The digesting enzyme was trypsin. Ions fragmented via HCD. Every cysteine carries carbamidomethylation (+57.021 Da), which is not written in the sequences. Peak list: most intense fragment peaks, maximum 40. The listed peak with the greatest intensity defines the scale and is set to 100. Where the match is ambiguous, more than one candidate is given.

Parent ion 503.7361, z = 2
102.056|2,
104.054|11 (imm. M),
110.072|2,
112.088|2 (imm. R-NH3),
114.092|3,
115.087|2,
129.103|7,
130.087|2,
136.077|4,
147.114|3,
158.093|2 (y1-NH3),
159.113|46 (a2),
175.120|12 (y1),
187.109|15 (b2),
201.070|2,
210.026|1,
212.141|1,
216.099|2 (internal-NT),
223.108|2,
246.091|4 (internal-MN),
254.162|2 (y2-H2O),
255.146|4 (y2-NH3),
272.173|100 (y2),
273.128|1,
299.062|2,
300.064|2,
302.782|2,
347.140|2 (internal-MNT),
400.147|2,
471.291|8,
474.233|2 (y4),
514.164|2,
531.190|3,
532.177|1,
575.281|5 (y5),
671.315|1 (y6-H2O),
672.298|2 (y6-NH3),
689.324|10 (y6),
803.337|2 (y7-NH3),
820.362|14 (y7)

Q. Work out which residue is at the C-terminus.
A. R, arginine.

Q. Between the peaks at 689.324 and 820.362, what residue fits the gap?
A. They sit 131.038 apart, and that matches methionine (M) (residue mass 131.040).

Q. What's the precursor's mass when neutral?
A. (m/z − 1.00728) × 2 = 1005.458 Da.

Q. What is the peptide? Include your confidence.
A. SVMNTSDPR
Conf.: 99%

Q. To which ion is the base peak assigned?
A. That's y2 at m/z 272.173, in other words the last 2 residues (PR), charge 1+.

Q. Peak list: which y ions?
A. y1, y2, y4, y5, y6 and y7.

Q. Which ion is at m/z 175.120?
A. Peak m/z 175.120 -> y1: the last residue (R), charge 1+.